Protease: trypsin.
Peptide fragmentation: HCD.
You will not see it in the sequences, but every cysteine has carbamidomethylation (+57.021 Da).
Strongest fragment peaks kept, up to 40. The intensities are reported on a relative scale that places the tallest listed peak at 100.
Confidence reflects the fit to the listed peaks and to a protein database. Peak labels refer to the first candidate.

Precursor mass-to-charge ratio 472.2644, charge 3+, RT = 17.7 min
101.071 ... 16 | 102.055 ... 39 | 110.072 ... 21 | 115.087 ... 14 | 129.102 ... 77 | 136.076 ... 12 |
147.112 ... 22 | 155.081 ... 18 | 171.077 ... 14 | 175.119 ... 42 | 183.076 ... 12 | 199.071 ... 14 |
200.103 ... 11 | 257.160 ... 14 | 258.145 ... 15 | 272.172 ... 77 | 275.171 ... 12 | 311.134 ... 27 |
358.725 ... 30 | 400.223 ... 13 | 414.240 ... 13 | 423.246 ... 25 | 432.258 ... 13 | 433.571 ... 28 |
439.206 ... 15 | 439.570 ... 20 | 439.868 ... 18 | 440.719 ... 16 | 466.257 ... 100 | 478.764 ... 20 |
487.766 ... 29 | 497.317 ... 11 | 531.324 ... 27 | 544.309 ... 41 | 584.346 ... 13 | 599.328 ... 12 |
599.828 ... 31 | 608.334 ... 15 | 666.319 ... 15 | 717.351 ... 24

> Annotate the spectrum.
101.071 a1, 102.055 immonium E, 175.119 y1, 183.076 b2-NH3, 200.103 b2, 257.160 y4-H2O^2, 258.145 int(KE), 311.134 b3-NH3, 358.725 y6^2, 423.246 y7^2, 432.258 y3, 466.257 prec-H2O^3, 478.764 y8-H2O^2, 487.766 y8^2, 531.324 y4, 544.309 y9^2, 599.328 y10-H2O^2, 599.828 y10-NH3^2, 608.334 y10^2

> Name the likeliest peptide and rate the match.
QAQLEEGKVKER
Assignment confidence: 90%

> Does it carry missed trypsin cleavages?
2, C-terminal to K8 and K10.

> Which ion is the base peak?
mz=466.257; ion=prec-H2O^3; description=the whole peptide after loss of water

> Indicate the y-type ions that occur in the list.
y1, y3, y4, y6, y7, y8, y9 and y10.